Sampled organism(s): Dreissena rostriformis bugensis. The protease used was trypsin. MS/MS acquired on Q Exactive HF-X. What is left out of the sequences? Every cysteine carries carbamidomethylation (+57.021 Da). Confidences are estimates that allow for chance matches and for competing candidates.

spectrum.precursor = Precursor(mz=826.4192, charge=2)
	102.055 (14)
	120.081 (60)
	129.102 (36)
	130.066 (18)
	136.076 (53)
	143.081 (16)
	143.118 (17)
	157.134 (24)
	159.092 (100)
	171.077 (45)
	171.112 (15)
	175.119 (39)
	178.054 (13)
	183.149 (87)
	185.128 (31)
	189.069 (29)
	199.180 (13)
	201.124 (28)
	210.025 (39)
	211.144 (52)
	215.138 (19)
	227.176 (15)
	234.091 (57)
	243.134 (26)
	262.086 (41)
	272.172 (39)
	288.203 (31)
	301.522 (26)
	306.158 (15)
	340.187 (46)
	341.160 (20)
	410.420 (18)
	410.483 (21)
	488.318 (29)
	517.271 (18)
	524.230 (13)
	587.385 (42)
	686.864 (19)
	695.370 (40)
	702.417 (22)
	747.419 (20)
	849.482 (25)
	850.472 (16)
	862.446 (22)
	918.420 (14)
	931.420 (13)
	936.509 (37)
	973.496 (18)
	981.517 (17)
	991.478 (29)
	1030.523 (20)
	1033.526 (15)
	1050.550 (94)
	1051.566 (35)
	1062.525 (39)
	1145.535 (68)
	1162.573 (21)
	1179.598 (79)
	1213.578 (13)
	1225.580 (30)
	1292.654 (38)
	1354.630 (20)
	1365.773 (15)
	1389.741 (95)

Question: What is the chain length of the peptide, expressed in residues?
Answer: A total of 14 residues.

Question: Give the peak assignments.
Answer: 102.055 [Imm-E], 120.081 [Imm-F], 136.076 [Imm-Y], 157.134 [a2], 175.119 [y1], 185.128 [b2], 272.172 [y2], 747.419 [y6], 862.446 [y7], 991.478 [y8], 1062.525 [y9], 1225.580 [y10], 1354.630 [y11]

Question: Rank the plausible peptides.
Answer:
1) ALLEYAEDTFQVPR (almost certain, 99%)
Likely interfering peptide: CTPLENSFDVSLLR (2+), giving 262.086 [b2], 288.203 [y2], 488.318 [y4], 587.385 [y5], 702.417 [y6], 849.482 [y7], 936.509 [y8], 1179.598 [y10], 1389.741 [y12]